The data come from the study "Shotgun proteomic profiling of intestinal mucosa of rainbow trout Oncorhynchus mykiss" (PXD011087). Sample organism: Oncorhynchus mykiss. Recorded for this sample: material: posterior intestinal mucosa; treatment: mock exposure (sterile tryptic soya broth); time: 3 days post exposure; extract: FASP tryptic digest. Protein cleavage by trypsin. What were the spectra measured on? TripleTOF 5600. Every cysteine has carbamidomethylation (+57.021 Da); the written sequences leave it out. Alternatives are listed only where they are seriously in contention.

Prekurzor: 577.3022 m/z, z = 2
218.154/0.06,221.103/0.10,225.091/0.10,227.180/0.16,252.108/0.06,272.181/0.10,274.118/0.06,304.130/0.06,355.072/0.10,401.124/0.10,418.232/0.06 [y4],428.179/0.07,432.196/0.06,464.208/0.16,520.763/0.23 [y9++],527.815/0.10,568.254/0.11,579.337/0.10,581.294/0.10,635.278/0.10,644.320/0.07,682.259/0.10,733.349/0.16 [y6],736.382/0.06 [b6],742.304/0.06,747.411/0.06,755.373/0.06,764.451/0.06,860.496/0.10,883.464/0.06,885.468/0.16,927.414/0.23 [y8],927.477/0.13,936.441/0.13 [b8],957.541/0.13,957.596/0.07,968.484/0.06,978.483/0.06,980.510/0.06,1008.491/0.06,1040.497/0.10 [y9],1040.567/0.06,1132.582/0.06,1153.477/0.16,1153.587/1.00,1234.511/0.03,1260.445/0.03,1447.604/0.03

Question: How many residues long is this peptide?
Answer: The peptide is 10 residues long.

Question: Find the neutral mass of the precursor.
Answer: That works out to 1152.590 Da: (m/z − 1.00728) × 2.

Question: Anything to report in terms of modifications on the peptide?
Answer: Negative.

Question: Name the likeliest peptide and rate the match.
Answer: LLGHWEEAAK
ID confidence: 99%

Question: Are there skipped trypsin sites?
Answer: Missed sites: 0.

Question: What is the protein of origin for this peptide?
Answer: Uncharacterized protein (GSONMT00056779001, A0A060XDY9), residues 195 to 204 (not unique: other genes encoding it, 5).

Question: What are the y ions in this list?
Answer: y4, y6, y8 and y9.